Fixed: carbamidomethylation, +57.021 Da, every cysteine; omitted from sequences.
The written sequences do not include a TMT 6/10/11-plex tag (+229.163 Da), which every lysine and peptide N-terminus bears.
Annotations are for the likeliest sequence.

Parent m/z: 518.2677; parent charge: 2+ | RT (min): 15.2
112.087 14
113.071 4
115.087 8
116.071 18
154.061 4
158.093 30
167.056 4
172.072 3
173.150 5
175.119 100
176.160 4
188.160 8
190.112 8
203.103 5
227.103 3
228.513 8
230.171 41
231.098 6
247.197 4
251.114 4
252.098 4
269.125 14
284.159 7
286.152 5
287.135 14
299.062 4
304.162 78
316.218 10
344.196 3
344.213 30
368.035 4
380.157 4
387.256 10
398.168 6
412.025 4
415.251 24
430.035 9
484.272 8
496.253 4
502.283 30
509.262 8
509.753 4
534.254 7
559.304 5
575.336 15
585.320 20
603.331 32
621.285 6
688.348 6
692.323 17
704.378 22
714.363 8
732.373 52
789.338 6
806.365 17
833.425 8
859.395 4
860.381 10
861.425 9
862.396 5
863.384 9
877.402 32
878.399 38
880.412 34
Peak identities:
175.119 y1
304.162 y2
534.254 y4
621.285 y5
692.323 y6
344.213 b1
415.251 b2
502.283 b3
603.331 b4
732.373 b5
158.093 y1-NH3
286.152 y2-H2O
287.135 y2-NH3
484.272 b3-H2O
585.320 b4-H2O
714.363 b5-H2O
316.218 a1
387.256 a2
575.336 a4
704.378 a5
509.262 precursor-H2O 2+
509.753 precursor-NH3 2+
203.103 int. TE-CO
231.098 int. TE
112.087 imm(R-NH3)
230.171 cleaved tag
Leading candidate: NASTEER, probability 99%
Modifications: only the fixed ones; Mass error: +1.3 ppm; Share of listed intensity explained: 64%; Organism: Saccharomyces cerevisiae; Neutral mass: 1034.521 Da; Order not fixed by the main ion series: none

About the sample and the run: The sample derives from Saccharomyces cerevisiae. Sample conditions: strain: BY4743 (diploid); material: isolated nuclei. Enzyme: trypsin. The data come from Q Exactive.